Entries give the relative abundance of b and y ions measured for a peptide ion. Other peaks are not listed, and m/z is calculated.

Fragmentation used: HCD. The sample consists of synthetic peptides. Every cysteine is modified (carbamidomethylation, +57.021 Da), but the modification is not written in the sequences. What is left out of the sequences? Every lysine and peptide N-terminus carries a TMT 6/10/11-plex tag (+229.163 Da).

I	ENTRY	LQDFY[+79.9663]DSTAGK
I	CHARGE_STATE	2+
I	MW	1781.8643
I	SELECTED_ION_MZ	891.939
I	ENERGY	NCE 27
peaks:
(343.254 49) <b1>
(376.276 30) <y1>
(433.297 32) <y2>
(471.313 39) <b2>
(504.334 20) <y3>
(586.340 100) <b3>
(605.382 8) <y4>
(692.414 89) <y5>
(733.408 12) <b4>
(807.441 8) <y6>
(976.438 4) <b5>
(1050.471 10) <y7>
(1091.465 55) <b6>
(1178.497 4) <b7>
(1197.539 48) <y8>
(1279.545 4) <b8>
(1312.566 16) <y9>
(1350.582 7) <b9>
(1407.603 6) <b10>

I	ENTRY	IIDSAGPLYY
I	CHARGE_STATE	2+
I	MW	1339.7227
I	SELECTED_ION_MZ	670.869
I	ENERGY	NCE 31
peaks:
(182.081 4) <y1>
(343.254 4) <b1>
(345.145 18) <y2>
(456.338 3) <b2>
(555.281 2) <y4>
(571.365 10) <b3>
(658.397 8) <b4>
(729.434 16) <b5>
(786.456 100) <b6>
(883.509 8) <b7>
(996.593 63) <b8>
(1159.656 3) <b9>

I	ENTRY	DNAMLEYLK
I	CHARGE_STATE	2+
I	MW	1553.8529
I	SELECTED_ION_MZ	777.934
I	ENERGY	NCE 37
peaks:
(345.197 49) <b1>
(376.276 76) <y1>
(459.240 45) <b2>
(489.360 38) <y2>
(530.277 70) <b3>
(652.423 53) <y3>
(661.318 88) <b4>
(774.402 56) <b5>
(781.466 40) <y4>
(894.550 32) <y5>
(903.444 100) <b6>
(1025.590 22) <y6>
(1066.508 45) <b7>
(1096.627 13) <y7>
(1179.592 24) <b8>
(1210.670 15) <y8>

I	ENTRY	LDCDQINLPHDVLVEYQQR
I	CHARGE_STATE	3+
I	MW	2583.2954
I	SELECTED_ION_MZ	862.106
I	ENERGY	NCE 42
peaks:
(175.119 34) <y1>
(303.178 9) <y2>
(343.254 27) <b1>
(431.236 4) <y3>
(458.281 64) <b2>
(594.299 35) <y4>
(618.312 25) <b3>
(643.828 3) <y10^2+>
(692.354 1) <y11^2+>
(718.364 1) <b10^2+>
(723.342 16) <y5>
(733.339 100) <b4>
(775.877 6) <b11^2+>
(822.410 19) <y6>
(861.397 90) <b5>
(935.495 21) <y7>
(974.481 18) <b6>
(1034.563 29) <y8>
(1088.524 29) <b7>
(1149.590 20) <y9>
(1201.608 5) <b8>
(1286.649 6) <y10>
(1383.702 12) <y11>
(1496.786 2) <y12>

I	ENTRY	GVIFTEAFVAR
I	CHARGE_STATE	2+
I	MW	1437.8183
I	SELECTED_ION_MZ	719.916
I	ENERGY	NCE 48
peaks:
(175.119 100) <y1>
(246.156 16) <y2>
(287.192 88) <b1>
(345.224 7) <y3>
(386.260 87) <b2>
(499.344 69) <b3>
(563.330 29) <y5>
(646.413 41) <b4>
(692.373 5) <y6>
(747.460 25) <b5>
(793.420 7) <y7>
(876.503 51) <b6>
(940.489 7) <y8>
(947.540 20) <b7>
(1053.573 6) <y9>

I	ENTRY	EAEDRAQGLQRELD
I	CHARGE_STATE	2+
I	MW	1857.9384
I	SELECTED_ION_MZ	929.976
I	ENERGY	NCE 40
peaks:
(134.045 7) <y1>
(247.129 7) <y2>
(359.213 66) <b1>
(430.250 29) <b2>
(532.273 13) <y4>
(543.773 9) <b8^2+>
(559.292 43) <b3>
(593.320 67) <y10^2+>
(600.315 5) <b9^2+>
(650.834 36) <y11^2+>
(660.331 10) <y5>
(664.344 21) <b10^2+>
(674.319 100) <b4>
(742.394 40) <b11^2+>
(750.874 36) <y13^2+>
(806.916 35) <b12^2+>
(830.437 30) <y7>
(863.458 19) <b13^2+>
(958.495 11) <y8>
(1029.532 32) <y9>
(1185.633 10) <y10>
(1327.680 7) <b10>